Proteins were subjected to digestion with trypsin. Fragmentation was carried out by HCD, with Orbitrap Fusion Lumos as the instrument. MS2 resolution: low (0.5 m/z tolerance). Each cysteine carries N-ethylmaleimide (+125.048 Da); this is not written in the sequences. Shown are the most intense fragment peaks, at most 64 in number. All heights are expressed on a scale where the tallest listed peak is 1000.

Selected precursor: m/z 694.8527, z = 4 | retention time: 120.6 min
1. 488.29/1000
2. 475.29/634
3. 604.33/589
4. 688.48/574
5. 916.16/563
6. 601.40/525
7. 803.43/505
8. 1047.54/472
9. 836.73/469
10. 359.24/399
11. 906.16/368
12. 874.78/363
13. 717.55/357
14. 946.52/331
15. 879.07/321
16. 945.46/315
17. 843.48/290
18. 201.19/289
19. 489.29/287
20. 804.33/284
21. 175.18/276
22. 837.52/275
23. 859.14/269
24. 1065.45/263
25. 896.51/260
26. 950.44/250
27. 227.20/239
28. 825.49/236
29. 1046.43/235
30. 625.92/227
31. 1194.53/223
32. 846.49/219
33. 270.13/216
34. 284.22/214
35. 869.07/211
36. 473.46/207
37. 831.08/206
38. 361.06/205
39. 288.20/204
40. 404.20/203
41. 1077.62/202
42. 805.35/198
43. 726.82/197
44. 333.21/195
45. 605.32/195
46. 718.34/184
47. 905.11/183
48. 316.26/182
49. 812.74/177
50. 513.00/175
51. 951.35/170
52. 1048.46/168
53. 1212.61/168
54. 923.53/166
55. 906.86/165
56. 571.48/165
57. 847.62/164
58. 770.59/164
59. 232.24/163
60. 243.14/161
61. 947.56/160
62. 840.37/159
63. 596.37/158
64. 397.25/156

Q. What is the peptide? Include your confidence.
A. [+42.0106]-LNTAEDAKDVIKEIEDFDSLEALR (highly likely)

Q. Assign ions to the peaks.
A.
m/z 175.18: y1
m/z 270.13: b2
m/z 288.20: y2
m/z 359.24: y3
m/z 488.29: y4
m/z 489.29: y4 M+1
m/z 601.40: y5
m/z 688.48: y6
m/z 803.43: y7
m/z 804.33: y7 M+1
m/z 836.73: y22³⁺
m/z 874.78: y23³⁺
m/z 905.11: b16-H2O²⁺
m/z 946.52: y16²⁺
m/z 950.44: y8
m/z 951.35: y8 M+1
m/z 1047.54: y9-H2O
m/z 1065.45: y9
m/z 1194.53: y10
m/z 1212.61: b11

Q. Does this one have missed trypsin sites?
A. 2; cleavage was missed after K8 and K12.

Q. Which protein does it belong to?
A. Ran GTPase-activating protein 1 (RANGAP1, P46060, Homo sapiens), residues 32 to 55.

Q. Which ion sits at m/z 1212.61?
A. For m/z 1212.61, the assignment is b11: the first 11 residues (LNTAEDAKDVI), charge 1+.